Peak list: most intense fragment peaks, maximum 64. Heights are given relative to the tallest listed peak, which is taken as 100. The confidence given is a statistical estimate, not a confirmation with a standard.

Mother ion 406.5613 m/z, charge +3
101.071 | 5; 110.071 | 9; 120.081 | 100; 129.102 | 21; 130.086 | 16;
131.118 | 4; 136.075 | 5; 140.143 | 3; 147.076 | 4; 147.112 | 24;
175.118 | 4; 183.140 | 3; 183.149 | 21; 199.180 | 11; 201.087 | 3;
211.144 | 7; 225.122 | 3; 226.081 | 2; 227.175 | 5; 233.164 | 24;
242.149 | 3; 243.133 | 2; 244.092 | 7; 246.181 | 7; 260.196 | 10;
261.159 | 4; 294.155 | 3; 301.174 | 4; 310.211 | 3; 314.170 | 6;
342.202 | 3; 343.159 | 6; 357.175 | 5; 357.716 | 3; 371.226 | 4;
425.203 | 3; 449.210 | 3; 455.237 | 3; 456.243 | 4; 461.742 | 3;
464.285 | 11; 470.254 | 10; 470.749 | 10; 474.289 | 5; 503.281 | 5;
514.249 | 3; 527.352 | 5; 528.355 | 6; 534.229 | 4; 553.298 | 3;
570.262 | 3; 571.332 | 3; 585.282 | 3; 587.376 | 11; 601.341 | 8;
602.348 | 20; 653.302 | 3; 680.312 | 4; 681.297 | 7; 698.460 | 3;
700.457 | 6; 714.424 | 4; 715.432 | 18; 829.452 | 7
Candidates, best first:
1. FLQDLHGFIK | confident, 99%
Mods: none; Chemical formula: C59H88N14O14; Mass error: +1.3 ppm; Explained intensity: 56%; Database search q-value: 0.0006; Source protein: Complement component 1 Q subcomponent-binding protein, mitochondrial-like (LOC116287896, A0A6P8H4V5); Residues: 263-272; Stretches of unproven order: F1-L2, G7-F8
Ions assigned:
101.071 | 5 <imm. Q>; 110.071 | 9 <imm. H>; 120.081 | 100 <imm. F>; 129.102 | 21 <y1-H2O>; 130.086 | 16 <y1-NH3>;
131.118 | 4 <?>; 136.075 | 5 <?>; 140.143 | 3 <?>; 147.076 | 4 <?>; 147.112 | 24 <y1>;
175.118 | 4 <?>; 183.140 | 3 <?>; 183.149 | 21 <?>; 199.180 | 11 <?>; 201.087 | 3 <?>;
211.144 | 7 <?>; 225.122 | 3 <?>; 226.081 | 2 <?>; 227.175 | 5 <?>; 233.164 | 24 <a2>;
242.149 | 3 <internal LQ>; 243.133 | 2 <?>; 244.092 | 7 <internal QD>; 246.181 | 7 <?>; 260.196 | 10 <y2>;
261.159 | 4 <b2>; 294.155 | 3 <?>; 301.174 | 4 <y5++>; 310.211 | 3 <?>; 314.170 | 6 <?>;
342.202 | 3 <?>; 343.159 | 6 <?>; 357.175 | 5 <internal LQD>; 357.716 | 3 <y6++>; 371.226 | 4 <?>;
425.203 | 3 <?>; 449.210 | 3 <?>; 455.237 | 3 <internal LHGF>; 456.243 | 4 <?>; 461.742 | 3 <?>;
464.285 | 11 <y4>; 470.254 | 10 <y8-H2O++>; 470.749 | 10 <y8-NH3++>; 474.289 | 5 <?>; 503.281 | 5 <?>;
514.249 | 3 <?>; 527.352 | 5 <?>; 528.355 | 6 <?>; 534.229 | 4 <?>; 553.298 | 3 <?>;
570.262 | 3 <?>; 571.332 | 3 <?>; 585.282 | 3 <?>; 587.376 | 11 <?>; 601.341 | 8 <y5>;
602.348 | 20 <?>; 653.302 | 3 <?>; 680.312 | 4 <?>; 681.297 | 7 <?>; 698.460 | 3 <?>;
700.457 | 6 <?>; 714.424 | 4 <y6>; 715.432 | 18 <?>; 829.452 | 7 <y7>

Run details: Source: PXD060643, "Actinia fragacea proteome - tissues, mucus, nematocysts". Material from Actinia fragacea was analysed. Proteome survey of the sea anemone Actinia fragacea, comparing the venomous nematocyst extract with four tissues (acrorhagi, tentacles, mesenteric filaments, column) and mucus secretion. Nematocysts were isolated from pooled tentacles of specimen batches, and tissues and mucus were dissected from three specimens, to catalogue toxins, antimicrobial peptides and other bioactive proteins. Sample details: material: nematocysts; extract: SDT buffer protein extract, trypsin digest. The enzyme used for digestion was trypsin. Instrument | Q Exactive HF.